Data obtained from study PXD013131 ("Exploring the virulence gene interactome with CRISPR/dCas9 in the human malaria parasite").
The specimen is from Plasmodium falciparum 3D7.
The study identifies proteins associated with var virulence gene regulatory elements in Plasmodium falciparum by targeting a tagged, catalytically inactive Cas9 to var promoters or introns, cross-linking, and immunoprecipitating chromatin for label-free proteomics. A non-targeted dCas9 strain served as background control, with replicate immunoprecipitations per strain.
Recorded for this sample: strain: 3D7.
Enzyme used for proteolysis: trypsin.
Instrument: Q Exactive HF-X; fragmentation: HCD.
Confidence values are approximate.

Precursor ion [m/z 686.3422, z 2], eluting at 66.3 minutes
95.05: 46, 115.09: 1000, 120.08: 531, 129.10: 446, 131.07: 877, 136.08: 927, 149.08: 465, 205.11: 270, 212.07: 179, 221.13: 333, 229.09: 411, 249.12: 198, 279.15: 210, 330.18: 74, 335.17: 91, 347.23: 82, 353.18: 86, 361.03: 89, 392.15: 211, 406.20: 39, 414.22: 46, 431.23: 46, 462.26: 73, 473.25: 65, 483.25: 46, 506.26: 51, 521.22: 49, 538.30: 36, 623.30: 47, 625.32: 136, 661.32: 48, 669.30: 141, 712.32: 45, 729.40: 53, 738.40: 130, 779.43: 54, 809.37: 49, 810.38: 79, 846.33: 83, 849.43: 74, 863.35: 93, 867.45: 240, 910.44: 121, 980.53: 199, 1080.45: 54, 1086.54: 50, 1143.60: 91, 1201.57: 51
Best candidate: NNYLEIYDLSK
Confidence in the match: high, 99%
Modifications: none
Formula: C62H94N14O21
Theoretical neutral mass: 1370.6718 Da
Explained intensity: 38%
Protein match: Serpentine receptor, putative (PF3D7_1131100, Q8II53)
Measured neutral mass: 1370.670 Da
Order taken from the database: L9-K11
Peak assignments: 129.10 (y1-H2O) | 136.08 (immonium Y) | 212.07 (b2-NH3) | 229.09 (b2) | 347.23 (y3) | 392.15 (b3) | 406.20 (internal YLE) | 462.26 (y4) | 625.32 (y5) | 738.40 (y6) | 849.43 (y7-H2O) | 867.45 (y7) | 910.44 (b7) | 980.53 (y8) | 1143.60 (y9)